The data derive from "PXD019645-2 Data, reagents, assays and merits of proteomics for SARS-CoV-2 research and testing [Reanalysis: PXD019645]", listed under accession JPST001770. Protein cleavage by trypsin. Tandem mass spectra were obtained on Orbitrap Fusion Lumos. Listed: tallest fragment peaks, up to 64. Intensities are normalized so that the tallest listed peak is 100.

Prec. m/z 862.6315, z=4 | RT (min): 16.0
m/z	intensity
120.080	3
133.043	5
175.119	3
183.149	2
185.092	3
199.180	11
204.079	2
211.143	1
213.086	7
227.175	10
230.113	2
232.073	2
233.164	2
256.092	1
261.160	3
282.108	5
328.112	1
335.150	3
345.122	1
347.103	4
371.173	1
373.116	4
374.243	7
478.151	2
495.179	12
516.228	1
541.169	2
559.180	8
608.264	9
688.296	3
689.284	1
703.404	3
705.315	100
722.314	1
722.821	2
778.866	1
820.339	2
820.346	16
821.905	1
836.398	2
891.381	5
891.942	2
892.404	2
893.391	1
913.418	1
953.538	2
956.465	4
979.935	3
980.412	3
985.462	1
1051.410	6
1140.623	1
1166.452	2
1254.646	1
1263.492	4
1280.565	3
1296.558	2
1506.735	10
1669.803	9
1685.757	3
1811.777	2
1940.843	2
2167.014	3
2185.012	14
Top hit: ILFLTDLHWDHDYLEGTDPDC(+57.02)ADPLC(+57.02)C(+57.02)R, 99%
Modifications: carbamidomethylation on C21, carbamidomethylation on C26 and carbamidomethylation on C27
Calculated monoisotopic mass: 3446.5006 Da
Intensity explained: 86%
Backbone bonds with an ion: 19 of 27
Measured neutral mass: 3446.497 Da
Peak assignments:
120.080	3	immonium F
133.043	5	immonium C(cam)
175.119	3	y(1)+
183.149	2	int. PL-CO
185.092	3	int. DP-CO
199.180	11	a(2)+
204.079	2	int. C(+57.02)A-CO
211.143	1	int. PL
213.086	7	int. DP
227.175	10	b(2)+
230.113	2	?
232.073	2	int. C(+57.02)A
233.164	2	int. LF-CO
256.092	1	?
261.160	3	int. LF
282.108	5	?
328.112	1	int. DPD
335.150	3	y(2)+
345.122	1	?
347.103	4	int. DC(+57.02)A
371.173	1	int. PLC(+57.02)
373.116	4	int. PDC(+57.02)
374.243	7	b(3)+
478.151	2	y(3)-NH3+
495.179	12	y(3)+
516.228	1	?
541.169	2	?
559.180	8	int. PDC(+57.02)AD
608.264	9	y(4)+
688.296	3	y(5)-NH3+
689.284	1	?
703.404	3	b(6)+
705.315	100	y(5)+
722.314	1	?
722.821	2	?
778.866	1	?
820.339	2	?
820.346	16	y(6)+
821.905	1	?
836.398	2	?
891.381	5	y(7)+
891.942	2	b(14)++
892.404	2	?
893.391	1	?
913.418	1	?
953.538	2	b(8)+
956.465	4	b(15)++
979.935	3	?
980.412	3	?
985.462	1	?
1051.410	6	y(8)+
1140.623	1	?
1166.452	2	y(9)+
1254.646	1	b(10)+
1263.492	4	y(10)+
1280.565	3	?
1296.558	2	?
1506.735	10	b(12)+
1669.803	9	b(13)+
1685.757	3	?
1811.777	2	?
1940.843	2	?
2167.014	3	b(18)-H2O+
2185.012	14	b(18)+